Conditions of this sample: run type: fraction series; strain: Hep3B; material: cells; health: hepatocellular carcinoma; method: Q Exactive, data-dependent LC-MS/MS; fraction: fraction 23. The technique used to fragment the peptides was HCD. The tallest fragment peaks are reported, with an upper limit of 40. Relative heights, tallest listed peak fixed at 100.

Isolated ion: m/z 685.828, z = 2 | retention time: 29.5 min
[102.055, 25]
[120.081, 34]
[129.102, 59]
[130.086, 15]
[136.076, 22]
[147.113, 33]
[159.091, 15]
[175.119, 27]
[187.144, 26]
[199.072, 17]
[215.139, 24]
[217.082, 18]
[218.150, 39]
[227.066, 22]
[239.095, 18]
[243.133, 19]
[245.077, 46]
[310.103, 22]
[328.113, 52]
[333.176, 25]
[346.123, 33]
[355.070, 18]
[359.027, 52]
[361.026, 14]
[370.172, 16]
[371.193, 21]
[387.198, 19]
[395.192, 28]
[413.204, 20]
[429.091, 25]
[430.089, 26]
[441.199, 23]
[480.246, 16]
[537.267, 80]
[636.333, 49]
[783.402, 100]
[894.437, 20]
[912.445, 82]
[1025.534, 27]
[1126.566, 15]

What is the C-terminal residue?
The residue is lysine (K).

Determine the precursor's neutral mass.
Neutral mass = 2 × (m/z − 1.00728) = 1369.641 Da.

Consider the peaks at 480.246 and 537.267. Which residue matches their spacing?
gap=57.021; residue=glycine (G); residue mass=57.021

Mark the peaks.
783.402	y7
912.445	y8
537.267	y5
129.102	y1-H2O
328.113	b3-H2O
636.333	y6
245.077	b2
218.150	y2
120.081	immonium F
147.113	y1
346.123	b3
1025.534	y9
187.144	int(TL-CO)
102.055	a1
333.176	y3
215.139	int(TL)
441.199	b4-H2O
227.066	b2-H2O
894.437	y8-H2O
243.133	int(LE)
217.082	a2
480.246	y4
1126.566	y10
130.086	y1-NH3

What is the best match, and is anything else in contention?
EDTLEFVGFDAK
Posterior probability: 99%
Alternatives: none

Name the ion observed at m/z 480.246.
Assignment for m/z 480.246: y4, i.e. the last 4 residues (FDAK), charge 1+.

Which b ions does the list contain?
b2 and b3.

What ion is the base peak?
m/z 783.402 is identified as y7, representing the last 7 residues (FVGFDAK), charge 1+.